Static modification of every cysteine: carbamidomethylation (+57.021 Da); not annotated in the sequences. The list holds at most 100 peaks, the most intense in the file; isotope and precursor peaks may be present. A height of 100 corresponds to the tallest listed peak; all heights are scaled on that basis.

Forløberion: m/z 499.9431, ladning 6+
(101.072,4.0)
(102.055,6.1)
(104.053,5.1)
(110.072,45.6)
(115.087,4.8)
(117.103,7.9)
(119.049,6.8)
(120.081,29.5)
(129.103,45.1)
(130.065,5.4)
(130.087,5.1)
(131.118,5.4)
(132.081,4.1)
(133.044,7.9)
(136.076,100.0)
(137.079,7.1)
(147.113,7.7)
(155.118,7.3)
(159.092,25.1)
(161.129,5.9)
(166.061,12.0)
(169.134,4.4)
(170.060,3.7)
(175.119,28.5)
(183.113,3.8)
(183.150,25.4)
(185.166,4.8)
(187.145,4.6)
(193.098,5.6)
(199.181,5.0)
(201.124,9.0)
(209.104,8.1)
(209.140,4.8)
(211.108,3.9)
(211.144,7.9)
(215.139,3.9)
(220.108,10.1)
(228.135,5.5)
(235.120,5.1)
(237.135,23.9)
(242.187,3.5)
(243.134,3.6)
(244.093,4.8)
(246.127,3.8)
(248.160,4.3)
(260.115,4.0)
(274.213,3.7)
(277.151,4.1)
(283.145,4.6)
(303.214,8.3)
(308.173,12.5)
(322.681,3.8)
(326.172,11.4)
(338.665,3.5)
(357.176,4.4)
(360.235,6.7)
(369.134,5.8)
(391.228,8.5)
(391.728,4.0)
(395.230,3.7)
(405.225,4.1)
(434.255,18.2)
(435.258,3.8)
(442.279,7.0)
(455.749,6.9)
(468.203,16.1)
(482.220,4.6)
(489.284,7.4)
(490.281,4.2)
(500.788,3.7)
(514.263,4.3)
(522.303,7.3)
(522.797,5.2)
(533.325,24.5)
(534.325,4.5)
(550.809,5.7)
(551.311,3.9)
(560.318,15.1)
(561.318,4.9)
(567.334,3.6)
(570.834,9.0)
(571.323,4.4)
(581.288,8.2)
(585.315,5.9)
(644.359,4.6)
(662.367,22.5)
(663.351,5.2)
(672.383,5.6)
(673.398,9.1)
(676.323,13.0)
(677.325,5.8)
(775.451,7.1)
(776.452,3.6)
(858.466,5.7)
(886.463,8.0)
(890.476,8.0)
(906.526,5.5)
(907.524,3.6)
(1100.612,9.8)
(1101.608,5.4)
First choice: VHACLYFIRPTGHTLKPLDIEVMKR
Conf.: secure
PTMs: only the fixed ones
Elemental formula: C136H220N38O34S2
Bond coverage: 12 of 24
Protein: Cell division control protein 12 (NCU03795, Q1K7H5)
Species: Neurospora crassa
Observed mass: 2993.615 Da
Stretches of unproven order: V1-H2, Y6-K16, P17-L18
Fragment ions:
y_1	175.119
y_2	303.214
y_3	434.255
y_4	533.325
y_5	662.367
y_6	775.451
y_7	890.476
y_9	1100.612
y_9++	550.809
b_2	237.135
b_3	308.173
b_4	468.203
b_5	581.288
y_5-H2O	644.359
y_5-H2O++	322.681
a_2	209.140
int. PL-CO	183.150
int. TL-CO	187.145
int. HA	209.104
int. PL	211.144
int. TL	215.139
int. LK	242.187
int. IE	243.134
int. PLD	326.172
int. HAC	369.134
int. HACL	482.220
imm E	102.055
imm M	104.053
imm H	110.072
imm F	120.081
imm C(cam)	133.044
imm Y	136.076
imm Y isotope	137.079
y_3 isotope	435.258
y_4 isotope	534.325
y_9++ isotope	551.311
y_6 isotope	776.452
y_9 isotope	1101.608

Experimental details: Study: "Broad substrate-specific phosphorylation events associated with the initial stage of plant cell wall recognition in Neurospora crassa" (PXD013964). The sample material stems from Neurospora crassa. Proteolysis was carried out with trypsin. Analysis was carried out on Q Exactive.